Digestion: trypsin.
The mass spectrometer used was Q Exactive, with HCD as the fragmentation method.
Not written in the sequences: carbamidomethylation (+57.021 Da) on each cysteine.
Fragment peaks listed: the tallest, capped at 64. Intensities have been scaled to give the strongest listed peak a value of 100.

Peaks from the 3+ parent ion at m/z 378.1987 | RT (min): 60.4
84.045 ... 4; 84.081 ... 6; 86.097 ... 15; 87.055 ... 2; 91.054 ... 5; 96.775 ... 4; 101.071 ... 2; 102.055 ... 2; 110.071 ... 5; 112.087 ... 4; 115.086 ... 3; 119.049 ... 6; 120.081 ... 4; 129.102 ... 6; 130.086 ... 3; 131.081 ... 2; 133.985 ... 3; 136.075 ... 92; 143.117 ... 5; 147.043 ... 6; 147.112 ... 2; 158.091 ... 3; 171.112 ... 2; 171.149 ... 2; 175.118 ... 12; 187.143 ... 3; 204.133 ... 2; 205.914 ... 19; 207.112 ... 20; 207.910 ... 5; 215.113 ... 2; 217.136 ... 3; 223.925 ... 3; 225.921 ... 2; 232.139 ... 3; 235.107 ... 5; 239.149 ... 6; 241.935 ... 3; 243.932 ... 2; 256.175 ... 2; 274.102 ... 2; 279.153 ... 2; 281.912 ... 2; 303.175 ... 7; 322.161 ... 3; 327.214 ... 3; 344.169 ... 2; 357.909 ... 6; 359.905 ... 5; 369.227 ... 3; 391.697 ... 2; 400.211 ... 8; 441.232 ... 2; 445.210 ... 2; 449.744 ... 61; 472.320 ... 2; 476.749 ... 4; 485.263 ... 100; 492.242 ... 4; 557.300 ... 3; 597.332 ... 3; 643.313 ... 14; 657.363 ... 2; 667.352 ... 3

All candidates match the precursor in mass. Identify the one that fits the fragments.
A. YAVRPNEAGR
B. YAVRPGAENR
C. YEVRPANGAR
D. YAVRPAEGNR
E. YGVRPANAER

Candidate A. The number of matched b and y ions is 9 for A, 7 for B, 3 for C, 7 for D and 2 for E.

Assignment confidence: 99%
Fragment annotation:
y9++ 485.26
immonium Y 136.08
y8++ 449.74
a2 207.11
y6 643.31
y1 175.12
y7++ 400.21
y3 303.18
b2 235.11
int AV-CO 143.12
immonium E-H2O 84.05
y9-NH3++ 476.75
immonium R-NH3 112.09
int AVR 327.21
y1-NH3 158.09
y6++ 322.16
y2 232.14
int VR 256.18
immonium E 102.06
int AV 171.11
y7-NH3++ 391.70
y8-NH3++ 441.23
immonium N 87.06
y2-NH3 215.11